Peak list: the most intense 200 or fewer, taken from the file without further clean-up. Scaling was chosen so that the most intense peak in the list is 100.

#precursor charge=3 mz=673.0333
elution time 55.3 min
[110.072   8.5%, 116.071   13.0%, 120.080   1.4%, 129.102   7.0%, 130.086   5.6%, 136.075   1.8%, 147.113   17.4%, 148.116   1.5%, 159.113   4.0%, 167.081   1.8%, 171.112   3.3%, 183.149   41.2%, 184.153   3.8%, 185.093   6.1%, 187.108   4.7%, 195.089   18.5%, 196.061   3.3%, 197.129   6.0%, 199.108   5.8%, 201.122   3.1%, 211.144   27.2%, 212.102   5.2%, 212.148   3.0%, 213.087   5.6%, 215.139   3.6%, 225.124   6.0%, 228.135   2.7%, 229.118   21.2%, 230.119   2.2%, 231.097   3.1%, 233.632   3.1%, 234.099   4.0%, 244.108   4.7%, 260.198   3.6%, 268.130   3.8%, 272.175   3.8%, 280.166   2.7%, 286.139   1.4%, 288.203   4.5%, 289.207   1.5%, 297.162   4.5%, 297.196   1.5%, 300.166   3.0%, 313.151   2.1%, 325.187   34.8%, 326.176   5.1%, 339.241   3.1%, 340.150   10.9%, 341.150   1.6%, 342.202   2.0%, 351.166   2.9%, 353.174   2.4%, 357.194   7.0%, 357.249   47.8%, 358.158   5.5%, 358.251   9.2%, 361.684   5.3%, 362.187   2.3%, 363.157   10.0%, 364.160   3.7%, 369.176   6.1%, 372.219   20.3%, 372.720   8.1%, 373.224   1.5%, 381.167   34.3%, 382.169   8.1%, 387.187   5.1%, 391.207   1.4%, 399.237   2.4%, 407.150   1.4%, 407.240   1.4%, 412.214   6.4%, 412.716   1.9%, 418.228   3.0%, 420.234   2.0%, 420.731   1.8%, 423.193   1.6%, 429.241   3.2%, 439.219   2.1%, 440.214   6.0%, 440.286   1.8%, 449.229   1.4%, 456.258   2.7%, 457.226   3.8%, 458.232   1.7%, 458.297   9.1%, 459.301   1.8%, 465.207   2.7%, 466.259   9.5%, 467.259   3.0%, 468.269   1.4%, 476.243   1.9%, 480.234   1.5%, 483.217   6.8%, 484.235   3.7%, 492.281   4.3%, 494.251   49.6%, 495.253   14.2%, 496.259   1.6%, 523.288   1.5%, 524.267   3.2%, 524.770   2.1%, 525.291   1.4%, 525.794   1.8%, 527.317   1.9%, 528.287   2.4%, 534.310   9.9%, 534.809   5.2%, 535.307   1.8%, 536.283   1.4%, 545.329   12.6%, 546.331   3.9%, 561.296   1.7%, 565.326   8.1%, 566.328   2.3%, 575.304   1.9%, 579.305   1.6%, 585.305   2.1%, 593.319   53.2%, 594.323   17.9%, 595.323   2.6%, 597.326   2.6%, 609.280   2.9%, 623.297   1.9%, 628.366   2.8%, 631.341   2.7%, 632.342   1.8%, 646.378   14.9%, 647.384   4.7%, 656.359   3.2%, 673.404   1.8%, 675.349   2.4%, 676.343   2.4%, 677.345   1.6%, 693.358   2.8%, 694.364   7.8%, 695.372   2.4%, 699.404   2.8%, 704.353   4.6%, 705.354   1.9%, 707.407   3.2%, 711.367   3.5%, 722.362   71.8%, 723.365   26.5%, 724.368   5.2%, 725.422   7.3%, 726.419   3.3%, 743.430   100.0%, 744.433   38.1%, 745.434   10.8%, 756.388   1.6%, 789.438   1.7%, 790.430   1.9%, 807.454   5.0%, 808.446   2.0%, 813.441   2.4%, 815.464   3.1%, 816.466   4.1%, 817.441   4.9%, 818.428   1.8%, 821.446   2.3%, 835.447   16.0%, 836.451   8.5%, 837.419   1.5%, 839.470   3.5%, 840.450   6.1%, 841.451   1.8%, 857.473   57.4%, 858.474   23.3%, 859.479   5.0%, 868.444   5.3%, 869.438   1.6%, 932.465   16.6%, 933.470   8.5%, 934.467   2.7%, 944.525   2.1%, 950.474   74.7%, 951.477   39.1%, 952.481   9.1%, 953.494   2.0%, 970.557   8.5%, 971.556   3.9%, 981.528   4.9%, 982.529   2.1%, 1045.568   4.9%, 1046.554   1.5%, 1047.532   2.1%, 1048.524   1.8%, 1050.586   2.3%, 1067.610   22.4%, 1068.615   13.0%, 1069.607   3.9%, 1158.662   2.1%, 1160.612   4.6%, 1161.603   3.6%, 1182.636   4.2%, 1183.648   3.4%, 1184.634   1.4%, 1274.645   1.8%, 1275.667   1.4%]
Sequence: HGWIVEIDPLNPTSTPIK
Est. probability: 99%
Formula: C93H145N23O27
Calculated mass: 2016.0680 Da
Precursor mass error: +5.0 ppm
Share of listed intensity explained: 85%
Bonds covered: 16 of 17
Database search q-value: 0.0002
Observed mass: 2016.078 Da
Order not fixed by the main ion series: H1-G2
Annotation: 743.430 = y7, 950.474 = b8, 722.362 = b6, 857.473 = y8, 593.319 = b5, 494.251 = b4, 357.249 = y3, 183.149 = int PL-CO, 951.477 = b8 isotope, 744.433 = y7 isotope, 325.187 = int PLN, 381.167 = b3, 211.144 = int PL, 723.365 = b6 isotope, 858.474 = y8 isotope, 1067.610 = y10, 229.118 = int VE, 372.219 = y7 2+, 195.089 = b2, 594.323 = b5 isotope, 147.113 = y1, 932.465 = b8-H2O, 835.447 = b7, 646.378 = y6, 495.253 = b4 isotope, 1068.615 = y10 isotope, 545.329 = y5, 340.150 = int EID-H2O, 745.434 = y7 2nd isotope, 363.157 = b3-H2O, 534.310 = y10 2+, 466.259 = a4, 358.251 = y3 isotope, 458.297 = y4, 952.481 = b8 2nd isotope, 933.470 = b8-H2O isotope, 110.072 = immonium H, 970.557 = y9, 836.451 = b7 isotope, 565.326 = a5, 372.720 = y7 2+ isotope, 382.169 = b3 isotope, 694.364 = a6, 725.422 = y7-H2O, 357.194 = int GWI, 129.102 = y1-H2O, 185.093 = int DP-CO, 840.450 = y8-NH3, 440.214 = int DPLN, 199.108 = int PT, 130.086 = y1-NH3, 213.087 = int DP, 358.158 = int EID, 361.684 = b6 2+, 534.809 = y10 2+ isotope, 724.368 = b6 2nd isotope, 212.102 = int NP, 387.187 = int PTST, 807.454 = a7, 859.479 = y8 2nd isotope, 817.441 = b7-H2O, 647.384 = y6 isotope, 244.108 = int GW, 1160.612 = b10, 704.353 = b6-H2O, 297.162 = b5 2+, 1182.636 = y11, 546.331 = y5 isotope, 971.556 = y9 isotope, 184.153 = int PL-CO isotope, 268.130 = int PTS-H2O, 457.226 = int VEID, 364.160 = b3-H2O isotope, 260.198 = y2, 839.470 = y8-H2O, 1183.648 = y11 isotope, 171.112 = int PT-CO, 726.419 = y7-H2O isotope, 524.267 = b9 2+, 429.241 = y8 2+, 339.241 = y3-H2O, 201.122 = int VE-CO, 212.148 = int PL isotope, 467.259 = a4 isotope, 418.228 = b7 2+, 628.366 = y6-H2O, 934.467 = b8-H2O 2nd isotope, 228.135 = int LN, 456.258 = int GWIV, 597.326 = int PTSTPI, 595.323 = b5 2nd isotope, 399.237 = int WIV, 695.372 = a6 isotope, 353.174 = a3, 362.187 = b6 2+ isotope, 566.328 = a5 isotope, 1050.586 = y10-NH3, 230.119 = int VE isotope, 524.770 = b9 2+ isotope, 313.151 = int NPT, 1047.532 = b9, 342.202 = int IVE, 420.234 = y8-H2O 2+, 527.317 = y5-H2O, 705.354 = b6-H2O isotope, 575.304 = b5-H2O, 476.243 = b4-H2O, 841.451 = y8-NH3 isotope, 459.301 = y4 isotope, 525.794 = y10-NH3 2+, 420.731 = y8-H2O 2+ isotope, 440.286 = y4-H2O, 1274.645 = b11, 535.307 = y10 2+ 2nd isotope, 458.232 = int VEID isotope, 496.259 = b4 2nd isotope, 341.150 = int EID-H2O isotope, 148.116 = y1 isotope, 373.224 = y7 2+ 2nd isotope, 523.288 = int PLNPT, 286.139 = int PTS

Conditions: Digested with trypsin. MS/MS on Q Exactive, fragmentation by HCD.